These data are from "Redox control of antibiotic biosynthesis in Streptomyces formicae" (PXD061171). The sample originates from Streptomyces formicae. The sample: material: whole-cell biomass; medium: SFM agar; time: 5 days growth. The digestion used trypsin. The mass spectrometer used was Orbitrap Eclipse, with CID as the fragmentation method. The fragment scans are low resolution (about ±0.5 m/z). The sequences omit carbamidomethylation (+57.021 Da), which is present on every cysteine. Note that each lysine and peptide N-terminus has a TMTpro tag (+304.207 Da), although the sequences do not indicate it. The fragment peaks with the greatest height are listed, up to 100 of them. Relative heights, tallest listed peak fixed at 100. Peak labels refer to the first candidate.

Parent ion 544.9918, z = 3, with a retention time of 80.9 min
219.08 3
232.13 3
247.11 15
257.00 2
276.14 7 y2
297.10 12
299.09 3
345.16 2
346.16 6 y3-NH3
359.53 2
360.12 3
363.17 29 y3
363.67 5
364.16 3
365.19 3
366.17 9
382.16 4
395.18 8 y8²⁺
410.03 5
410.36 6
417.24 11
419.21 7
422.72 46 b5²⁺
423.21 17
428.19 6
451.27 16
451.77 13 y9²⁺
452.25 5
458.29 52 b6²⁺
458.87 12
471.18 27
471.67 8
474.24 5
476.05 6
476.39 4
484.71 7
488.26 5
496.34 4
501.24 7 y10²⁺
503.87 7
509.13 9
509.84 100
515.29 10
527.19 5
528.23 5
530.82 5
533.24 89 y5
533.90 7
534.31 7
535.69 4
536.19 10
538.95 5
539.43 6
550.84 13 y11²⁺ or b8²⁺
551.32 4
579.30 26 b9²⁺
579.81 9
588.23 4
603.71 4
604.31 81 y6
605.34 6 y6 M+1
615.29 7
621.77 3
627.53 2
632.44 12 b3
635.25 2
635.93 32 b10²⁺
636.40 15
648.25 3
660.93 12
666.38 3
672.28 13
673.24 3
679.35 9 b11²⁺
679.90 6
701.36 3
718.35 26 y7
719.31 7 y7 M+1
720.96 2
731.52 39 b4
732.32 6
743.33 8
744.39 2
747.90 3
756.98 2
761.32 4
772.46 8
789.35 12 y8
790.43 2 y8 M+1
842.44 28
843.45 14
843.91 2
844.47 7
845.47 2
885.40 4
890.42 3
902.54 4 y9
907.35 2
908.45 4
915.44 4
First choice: LDVVIANAGISTR, near certain
Modified residues: only the fixed ones
Molecular formula: C65[13C]7H126N18[15N]2O22
Calculated monoisotopic mass: 1631.9531 Da
Mass error: +0.3 ppm
Explained intensity: 47%
Bonds covered: 9 of 12
From protein: Dehydrogenases with different specificities (Related to short-chain alcohol dehydrogenases) (KY5_0485c, A0A291Q1V3)